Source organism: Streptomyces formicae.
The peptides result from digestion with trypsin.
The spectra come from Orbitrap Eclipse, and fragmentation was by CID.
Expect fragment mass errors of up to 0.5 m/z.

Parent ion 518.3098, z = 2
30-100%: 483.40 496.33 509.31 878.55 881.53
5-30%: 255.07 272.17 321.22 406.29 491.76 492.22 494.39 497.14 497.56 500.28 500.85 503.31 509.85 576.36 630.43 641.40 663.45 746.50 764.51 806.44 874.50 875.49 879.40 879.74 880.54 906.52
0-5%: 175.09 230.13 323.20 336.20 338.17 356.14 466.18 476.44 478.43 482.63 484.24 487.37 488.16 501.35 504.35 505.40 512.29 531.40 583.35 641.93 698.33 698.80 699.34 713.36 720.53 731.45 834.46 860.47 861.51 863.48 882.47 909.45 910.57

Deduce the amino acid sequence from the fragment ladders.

Precursor record: m/z 518.3098 | charge 2+ | neutral mass 1034.605 Da.

y ions, from the C-terminus, starting at water plus a proton (19.018):
y1 175.09: +156.07 = R
y2 272.17: +97.08 = P
y? 531.40: +259.23 = possibly C(+57.02) + V, or M + Q (order not shown)
y? 630.43: +99.03 = V
Taking the last y ion from MH+ leaves 405.18 = T with the terminal +304.21

Start at 1.007 (a proton) and follow the b series from the N-terminus:
b1 406.29: +405.28 = T with the terminal +304.21
b2 505.40: +99.11 = V
b3 576.36: +70.96 = A
b4 663.45: +87.09 = S
b5 764.51: +101.06 = T
b6 861.51: +97.00 = P
MH+ minus water minus the last b ion: 156.09 = R

The spectrum matches [TMTpro]-TVASTPR, whose calculated mass is 1034.604 Da.

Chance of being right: 99%
Interpreted peaks: y1 (175.09), y2-NH3 (255.07), y2 (272.17), b1 (406.29), b2-H2O (487.37), b2 (505.40), precursor-H2O++ (509.31), y5 (531.40), b3 (576.36), y6 (630.43), b4 (663.45), b5-H2O (746.50), b5 (764.51), b6 (861.51)